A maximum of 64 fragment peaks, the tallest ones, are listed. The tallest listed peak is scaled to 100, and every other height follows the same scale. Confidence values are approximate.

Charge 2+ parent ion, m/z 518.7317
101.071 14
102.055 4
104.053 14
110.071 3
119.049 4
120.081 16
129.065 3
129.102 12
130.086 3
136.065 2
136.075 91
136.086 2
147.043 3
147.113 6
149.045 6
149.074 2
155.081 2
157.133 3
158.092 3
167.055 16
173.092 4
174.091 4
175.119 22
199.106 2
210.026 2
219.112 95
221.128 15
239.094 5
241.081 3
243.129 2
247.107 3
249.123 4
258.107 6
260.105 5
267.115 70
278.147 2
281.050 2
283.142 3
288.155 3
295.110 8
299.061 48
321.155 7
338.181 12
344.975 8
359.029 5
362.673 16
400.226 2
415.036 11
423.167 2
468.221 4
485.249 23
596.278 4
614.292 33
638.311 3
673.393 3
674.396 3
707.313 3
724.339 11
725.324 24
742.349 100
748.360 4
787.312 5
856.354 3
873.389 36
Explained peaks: imm(Q) (101.071); imm(E) (102.055); imm(M) (104.053); imm(F) (120.081); imm(Y) (136.075); y1-NH3 (158.092); y1 (175.119); internal QE (258.107); internal MQ (260.105); a2 (267.115); b2 (295.110); y2-NH3 (321.155); y2 (338.181); y5-H2O^2+ (362.673); b3 (423.167); y3-NH3 (468.221); y3 (485.249); y4-H2O (596.278); y4 (614.292); y5-H2O (724.339); y5-NH3 (725.324); y5 (742.349); y6 (873.389)
Putative IDs:
- YMQEFYR | 0.99
Modifications: none
Elemental formula: C48H65N11O13S
Calculated monoisotopic mass: 1035.4484 Da
Precursor mass error: +0.4 ppm
Bonds covered: 6 of 6
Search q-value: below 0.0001
Order taken from the database: none

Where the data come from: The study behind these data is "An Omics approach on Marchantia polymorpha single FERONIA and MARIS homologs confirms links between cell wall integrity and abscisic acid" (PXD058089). Organism(s): Marchantia polymorpha. Thalli with rhizoids ground, urea/DTT extraction, chloroform-methanol precipitation, trypsin digest; pooled library SCX StageTip fractionation; EASY-nLC 1200 C18 nanoLC, Q Exactive Plus, data-dependent Top15 HCD. The sample: run type: fraction series; material: thallus with rhizoids; pooled conditions: Tak-1, Tak-2, Mpfer-1, Mpmri-1; extract: strong cation exchange fractionation; fraction: SCX fraction 8. The digesting enzyme was trypsin. Fragment spectra were generated by HCD and measured on Q Exactive Plus.